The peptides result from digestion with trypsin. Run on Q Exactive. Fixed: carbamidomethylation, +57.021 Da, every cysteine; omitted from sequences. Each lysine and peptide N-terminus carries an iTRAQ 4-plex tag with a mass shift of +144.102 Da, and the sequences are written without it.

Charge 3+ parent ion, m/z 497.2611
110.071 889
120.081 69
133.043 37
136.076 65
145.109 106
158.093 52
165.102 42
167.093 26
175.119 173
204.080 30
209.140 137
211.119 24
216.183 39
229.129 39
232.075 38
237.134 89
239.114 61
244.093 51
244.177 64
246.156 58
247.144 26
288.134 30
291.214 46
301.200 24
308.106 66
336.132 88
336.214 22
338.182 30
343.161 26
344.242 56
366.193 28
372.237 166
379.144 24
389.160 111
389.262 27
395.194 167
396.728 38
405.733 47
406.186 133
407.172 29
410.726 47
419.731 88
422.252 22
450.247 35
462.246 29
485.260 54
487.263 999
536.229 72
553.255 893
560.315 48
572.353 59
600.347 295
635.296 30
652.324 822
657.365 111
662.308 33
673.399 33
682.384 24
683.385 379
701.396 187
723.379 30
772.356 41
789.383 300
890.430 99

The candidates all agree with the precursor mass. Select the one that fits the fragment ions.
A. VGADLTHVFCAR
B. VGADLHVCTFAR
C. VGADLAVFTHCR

The answer is A. Matched b and y ions: 15 for A, 8 for B and 7 for C.

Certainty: almost certain
Fragment matches:
immonium H 110.07
immonium F 120.08
immonium C(cam) 133.04
intact tag 145.11
y_1-NH3 158.09
y_1 175.12
internal CA-CO 204.08
internal HV-CO 209.14
internal TH-CO 211.12
a_1 216.18
y_2-NH3 229.13
internal CA 232.08
internal HV 237.13
internal TH 239.11
internal GAD 244.09
b_1 244.18
y_2 246.16
internal VF 247.14
b_2 301.20
internal FC 308.11
internal THV 338.18
a_3 344.24
b_3 372.24
internal FCA 379.14
y_3-NH3 389.16
y_6 2+ 395.19
y_3 406.19
internal VFC 407.17
b_7-H2O 2+ 410.73
b_7 2+ 419.73
b_4 487.26
y_4-NH3 536.23
y_4 553.26
a_5 572.35
b_5 600.35
y_5-NH3 635.30
y_5 652.32
a_6 673.40
b_6-H2O 683.39
b_6 701.40
y_6-NH3 772.36
y_6 789.38
y_7 890.43